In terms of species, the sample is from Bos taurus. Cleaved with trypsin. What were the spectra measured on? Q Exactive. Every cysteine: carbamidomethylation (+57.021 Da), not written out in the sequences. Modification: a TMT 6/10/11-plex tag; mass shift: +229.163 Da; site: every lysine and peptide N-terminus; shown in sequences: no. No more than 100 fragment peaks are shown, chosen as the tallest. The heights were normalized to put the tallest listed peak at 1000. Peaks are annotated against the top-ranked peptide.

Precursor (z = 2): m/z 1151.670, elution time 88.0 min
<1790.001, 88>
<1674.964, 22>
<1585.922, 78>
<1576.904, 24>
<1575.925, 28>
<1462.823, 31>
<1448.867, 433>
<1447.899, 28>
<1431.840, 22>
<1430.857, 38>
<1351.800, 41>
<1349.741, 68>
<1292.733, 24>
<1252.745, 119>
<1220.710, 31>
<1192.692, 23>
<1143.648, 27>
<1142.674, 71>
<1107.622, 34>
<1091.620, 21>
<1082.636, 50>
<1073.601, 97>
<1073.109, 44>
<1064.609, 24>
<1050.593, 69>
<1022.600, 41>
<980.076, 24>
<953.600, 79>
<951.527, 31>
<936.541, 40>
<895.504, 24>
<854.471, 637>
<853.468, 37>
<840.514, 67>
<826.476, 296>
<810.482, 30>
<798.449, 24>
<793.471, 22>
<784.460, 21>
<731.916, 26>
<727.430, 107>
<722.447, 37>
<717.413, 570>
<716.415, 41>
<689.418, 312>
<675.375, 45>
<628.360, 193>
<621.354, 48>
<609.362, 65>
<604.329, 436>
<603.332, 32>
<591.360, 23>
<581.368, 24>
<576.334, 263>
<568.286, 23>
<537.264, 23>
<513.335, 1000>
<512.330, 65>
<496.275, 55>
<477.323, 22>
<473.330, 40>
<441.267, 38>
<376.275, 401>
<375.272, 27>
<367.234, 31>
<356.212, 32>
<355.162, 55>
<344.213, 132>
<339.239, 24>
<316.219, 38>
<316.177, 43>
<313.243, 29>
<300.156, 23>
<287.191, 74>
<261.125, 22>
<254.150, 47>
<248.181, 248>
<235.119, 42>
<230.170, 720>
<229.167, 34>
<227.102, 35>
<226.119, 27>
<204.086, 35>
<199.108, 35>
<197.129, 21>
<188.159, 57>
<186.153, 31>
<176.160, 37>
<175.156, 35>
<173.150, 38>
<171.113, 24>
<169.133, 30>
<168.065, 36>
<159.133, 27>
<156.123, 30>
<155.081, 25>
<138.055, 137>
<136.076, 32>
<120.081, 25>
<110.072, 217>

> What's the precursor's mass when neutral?
A neutral mass of 2301.325 Da follows from (m/z − 1.00728) × 2.

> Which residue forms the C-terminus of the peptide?
Lysine, i.e. K.

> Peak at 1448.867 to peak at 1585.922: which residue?
Taking the difference yields 137.055, in agreement with histidine (H), residue mass 137.059.

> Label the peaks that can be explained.
imm. H: 110.072
imm. Y: 136.076
int. GP: 155.081
int. PV-CO: 169.133
int. GL: 171.113
int. PV: 197.129
tag ion: 230.170
int. HP: 235.119
int. PVG: 254.150
int. PY: 261.125
b1: 287.191
int. GLE: 300.156
a2: 316.219
b2: 344.213
int. PVGL: 367.234
y1: 376.275
b3: 441.267
int. PVGLE: 496.275
y2: 513.335
a4: 576.334
b4: 604.329
int. PVGLEL: 609.362
y3: 628.360
b11++: 675.375
a5: 689.418
b5: 717.413
y4: 727.430
b12++: 731.916
y12-H2O++: 784.460
y12++: 793.471
a6: 826.476
y5: 840.514
b6: 854.471
b15++: 895.504
b7: 951.527
y6: 953.600
a8: 1022.600
b8: 1050.593
y7: 1082.636
b9: 1107.622
prec-H2O++: 1142.674
y9: 1252.745
b11: 1349.741
y11-H2O: 1430.857
y11-NH3: 1431.840
y11: 1448.867
b12: 1462.823
y12: 1585.922
b14: 1674.964
b15: 1790.001

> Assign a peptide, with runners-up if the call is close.
GGPYLHPVGLELLVDHK (near certain)

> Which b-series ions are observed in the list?
b1, b2, b3, b4, b5, b6, b7, b8, b9, b11, b12, b14 and b15.

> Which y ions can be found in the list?
y1, y2, y3, y4, y5, y6, y7, y9, y11 and y12.

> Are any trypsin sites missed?
Count: 0.

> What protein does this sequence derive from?
Primary amine oxidase, liver isozyme (Q29437), residues 235 to 251 (other genes whose proteins hold it: 1).